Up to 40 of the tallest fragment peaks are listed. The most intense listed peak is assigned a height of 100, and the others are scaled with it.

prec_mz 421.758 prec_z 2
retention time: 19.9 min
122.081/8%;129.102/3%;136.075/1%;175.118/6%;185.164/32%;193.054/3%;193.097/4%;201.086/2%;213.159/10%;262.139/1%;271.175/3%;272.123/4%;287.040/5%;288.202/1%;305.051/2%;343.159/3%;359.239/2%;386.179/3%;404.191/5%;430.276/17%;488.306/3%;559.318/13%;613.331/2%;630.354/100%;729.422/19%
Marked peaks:
175.118: y1
185.164: a2
201.086: internal AE
213.159: b2
271.175: y2-17
272.123: internal AEA
288.202: y2
343.159: internal AEAA
359.239: y3
430.276: y4
559.318: y5
613.331: y6-17
630.354: y6
729.422: y7
Hits:
- IVAEAALR - 99%
Formula: C37H67N11O11
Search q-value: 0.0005
Protein: WD40 repeat protein (SS50377_12331, V6LV98)
Location: 808-815
Taxon: Spironucleus salmonicida
Precursor neutral mass: 841.501 Da
Residues the ladder does not order: none

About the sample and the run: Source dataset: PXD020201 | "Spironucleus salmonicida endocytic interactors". organism=Spironucleus salmonicida. Sample details: extract: native anti-HA co-immunoprecipitation eluate. The sample was digested using trypsin. Recorded on Orbitrap Fusion Lumos.